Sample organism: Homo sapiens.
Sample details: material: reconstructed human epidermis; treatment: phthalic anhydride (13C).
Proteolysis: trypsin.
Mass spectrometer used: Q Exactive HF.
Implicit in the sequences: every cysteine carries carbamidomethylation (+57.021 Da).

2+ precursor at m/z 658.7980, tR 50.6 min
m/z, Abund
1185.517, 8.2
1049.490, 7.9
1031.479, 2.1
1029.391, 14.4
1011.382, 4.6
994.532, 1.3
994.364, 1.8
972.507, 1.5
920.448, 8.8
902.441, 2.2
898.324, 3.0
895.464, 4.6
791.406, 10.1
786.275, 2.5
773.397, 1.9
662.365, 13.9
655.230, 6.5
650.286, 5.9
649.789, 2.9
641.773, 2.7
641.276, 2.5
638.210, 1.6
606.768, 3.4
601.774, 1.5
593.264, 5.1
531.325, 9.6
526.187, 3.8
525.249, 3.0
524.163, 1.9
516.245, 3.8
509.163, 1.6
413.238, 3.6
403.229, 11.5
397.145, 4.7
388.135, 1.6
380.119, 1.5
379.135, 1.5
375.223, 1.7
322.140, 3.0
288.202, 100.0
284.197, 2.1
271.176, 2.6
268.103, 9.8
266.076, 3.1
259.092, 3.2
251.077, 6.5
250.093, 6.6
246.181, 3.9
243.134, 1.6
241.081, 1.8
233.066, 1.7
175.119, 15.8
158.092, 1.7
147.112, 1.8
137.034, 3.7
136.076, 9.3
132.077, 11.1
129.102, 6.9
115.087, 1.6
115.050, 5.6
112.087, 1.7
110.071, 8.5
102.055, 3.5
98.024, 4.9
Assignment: NH(+15.99)EEEMKDLR
Confidence in the match: 90%
Elemental formula: C52H85N17O21S
Bonds covered: 9 of 9
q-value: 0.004
Protein's organism: Homo sapiens
Order not fixed by the main ion series: none
Assigned peaks: y2 = 288.202, y1 = 175.119, b8 = 1029.391, y5 = 662.365, y3 = 403.229, y6 = 791.406, b2 = 268.103, y4 = 531.325, y7 = 920.448, Imm-H = 110.071, y9-NH3 = 1185.517, y8 = 1049.490, b2-H2O = 250.093, b2-NH3 = 251.077, b5 = 655.230, precursor-NH3++ = 650.286, y9-NH3++ = 593.264, b3 = 397.145, b8-H2O = 1011.382, b4 = 526.187, y8-H2O++ = 516.245, Imm-E = 102.055, internal EE = 259.092, y8++ = 525.249, precursor-H2O++ = 649.789, y2-NH3 = 271.176, b6 = 786.275, y7-H2O = 902.441, y8-H2O = 1031.479, y6-H2O = 773.397, internal EE-H2O = 241.081, y1-NH3 = 158.092, Imm-R-NH3 = 112.087, b5-NH3 = 638.210, b4-NH3 = 509.163, internal EEE = 388.135, y9++ = 601.774, b3-H2O = 379.135, b3-NH3 = 380.119